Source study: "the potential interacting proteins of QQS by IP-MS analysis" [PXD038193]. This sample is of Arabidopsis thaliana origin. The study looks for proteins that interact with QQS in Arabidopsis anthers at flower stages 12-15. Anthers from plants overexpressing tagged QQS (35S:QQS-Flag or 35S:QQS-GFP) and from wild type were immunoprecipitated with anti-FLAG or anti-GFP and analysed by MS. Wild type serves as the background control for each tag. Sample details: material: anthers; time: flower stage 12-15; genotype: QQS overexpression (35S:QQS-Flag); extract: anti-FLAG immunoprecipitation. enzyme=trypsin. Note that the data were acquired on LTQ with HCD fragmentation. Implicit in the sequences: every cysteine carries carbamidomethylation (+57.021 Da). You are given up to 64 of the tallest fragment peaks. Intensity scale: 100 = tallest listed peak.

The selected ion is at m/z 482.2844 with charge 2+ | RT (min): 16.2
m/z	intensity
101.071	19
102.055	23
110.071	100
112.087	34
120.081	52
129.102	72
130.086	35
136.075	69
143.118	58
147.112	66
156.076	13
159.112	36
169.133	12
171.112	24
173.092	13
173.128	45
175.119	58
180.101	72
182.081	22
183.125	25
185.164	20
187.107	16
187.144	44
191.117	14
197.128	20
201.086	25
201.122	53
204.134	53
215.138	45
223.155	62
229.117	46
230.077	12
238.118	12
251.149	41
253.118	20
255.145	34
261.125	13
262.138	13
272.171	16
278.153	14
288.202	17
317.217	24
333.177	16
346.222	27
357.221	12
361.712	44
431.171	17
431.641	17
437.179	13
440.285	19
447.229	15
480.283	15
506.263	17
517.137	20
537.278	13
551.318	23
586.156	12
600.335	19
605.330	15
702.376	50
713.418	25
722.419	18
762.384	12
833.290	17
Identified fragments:
147.11 y1 +K
262.14 y2 +D
333.18 y3 +A
600.34 y6 +PAV
713.42 y7 +L
251.15 b2 +HI
129.10 y1-H2O
130.09 y1-NH3
346.22 b3-H2O
223.16 a2
110.07 imm(H)
Possible peptides:
- HILPAVADK 99%
PTMs: none | Formula: C44H74N12O12 | Error: -0.7 ppm | Bond coverage: 5 of 8 | Order not shown by the fragments: H1-I2, P4-V6